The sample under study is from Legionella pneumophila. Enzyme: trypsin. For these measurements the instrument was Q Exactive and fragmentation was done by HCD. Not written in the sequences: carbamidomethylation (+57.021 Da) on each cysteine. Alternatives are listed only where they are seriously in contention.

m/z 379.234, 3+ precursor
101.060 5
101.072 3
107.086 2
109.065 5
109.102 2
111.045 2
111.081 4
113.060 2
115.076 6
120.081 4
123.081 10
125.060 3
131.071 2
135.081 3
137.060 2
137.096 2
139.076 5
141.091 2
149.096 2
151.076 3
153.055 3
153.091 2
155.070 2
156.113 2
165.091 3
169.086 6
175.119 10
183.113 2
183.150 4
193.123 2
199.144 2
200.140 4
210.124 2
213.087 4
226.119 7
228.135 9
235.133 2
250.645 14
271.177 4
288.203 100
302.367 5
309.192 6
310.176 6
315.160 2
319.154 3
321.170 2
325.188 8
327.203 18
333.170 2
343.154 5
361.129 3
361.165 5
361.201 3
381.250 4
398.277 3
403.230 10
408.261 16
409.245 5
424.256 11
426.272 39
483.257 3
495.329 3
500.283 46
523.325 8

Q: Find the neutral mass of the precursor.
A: 1134.680 Da = 3 × (m/z − 1.00728).

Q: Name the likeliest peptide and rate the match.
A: QVVVPLPDIR 0.99

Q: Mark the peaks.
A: 175.119 y1; 288.203 y2; 403.230 y3; 500.283 y4; 250.645 y4++; 228.135 b2; 327.203 b3; 426.272 b4; 523.325 b5; 271.177 y2-NH3; 483.257 y4-NH3; 210.124 b2-H2O; 309.192 b3-H2O; 310.176 b3-NH3; 408.261 b4-H2O; 409.245 b4-NH3; 101.072 a1; 200.140 a2; 398.277 a4; 495.329 a5; 199.144 internal-VV; 213.087 internal-PD

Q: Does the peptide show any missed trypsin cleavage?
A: No site was missed.

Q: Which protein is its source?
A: ATP-dependent zinc metalloprotease FtsH (ftsH, A0AAN5T7W4), residues 320 to 329.

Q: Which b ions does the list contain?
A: b2, b3, b4 and b5.

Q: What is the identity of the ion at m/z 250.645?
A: mz=250.645; ion=y4++; description=the last 4 residues (PDIR), charge 2+